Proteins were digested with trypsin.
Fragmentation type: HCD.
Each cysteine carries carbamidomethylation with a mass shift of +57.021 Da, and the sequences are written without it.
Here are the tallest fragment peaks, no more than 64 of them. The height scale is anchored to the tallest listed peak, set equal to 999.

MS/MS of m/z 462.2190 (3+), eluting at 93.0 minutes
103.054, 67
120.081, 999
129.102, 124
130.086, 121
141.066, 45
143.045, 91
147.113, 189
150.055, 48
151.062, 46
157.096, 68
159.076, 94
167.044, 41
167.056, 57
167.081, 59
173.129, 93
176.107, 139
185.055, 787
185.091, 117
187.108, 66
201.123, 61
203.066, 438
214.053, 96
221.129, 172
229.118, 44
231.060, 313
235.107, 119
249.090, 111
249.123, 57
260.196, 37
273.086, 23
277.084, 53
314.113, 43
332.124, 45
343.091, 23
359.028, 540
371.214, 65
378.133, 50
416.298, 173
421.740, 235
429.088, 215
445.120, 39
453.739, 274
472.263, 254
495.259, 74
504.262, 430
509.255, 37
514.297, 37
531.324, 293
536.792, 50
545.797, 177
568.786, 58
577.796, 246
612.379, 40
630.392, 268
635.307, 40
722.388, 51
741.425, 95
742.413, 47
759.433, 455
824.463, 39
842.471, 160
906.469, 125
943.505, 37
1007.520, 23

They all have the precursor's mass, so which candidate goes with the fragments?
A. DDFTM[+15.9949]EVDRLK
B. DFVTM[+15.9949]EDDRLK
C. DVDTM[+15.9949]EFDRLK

Answer: A, DDFTM[+15.9949]EVDRLK. Series b and y, matched ions: 14 for A, 5 for B and 5 for C.

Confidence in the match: 99%
Peak annotations:
  120.081 Imm-F
  129.102 y1-H2O
  130.086 y1-NH3
  147.113 y1
  201.123 int(EV-CO)
  203.066 a2
  221.129 int(FT-CO)
  229.118 int(EV)
  231.060 b2
  249.090 int(TM[+15.9949])
  249.123 int(FT)
  260.196 y2
  277.084 int(M[+15.9949]E)
  371.214 y6-H2O^2
  378.133 b3
  416.298 y3
  421.740 y7-CH4SO^2
  453.739 y7^2
  472.263 y8-CH4SO^2
  495.259 y8-H2O^2
  504.262 y8^2
  514.297 y4-NH3
  531.324 y4
  545.797 y9-CH4SO^2
  568.786 y9-H2O^2
  577.796 y9^2
  612.379 y5-H2O
  630.392 y5
  635.307 y10^2
  741.425 y6-H2O
  742.413 y6-NH3
  759.433 y6
  842.471 y7-CH4SO
  906.469 y7
  1007.520 y8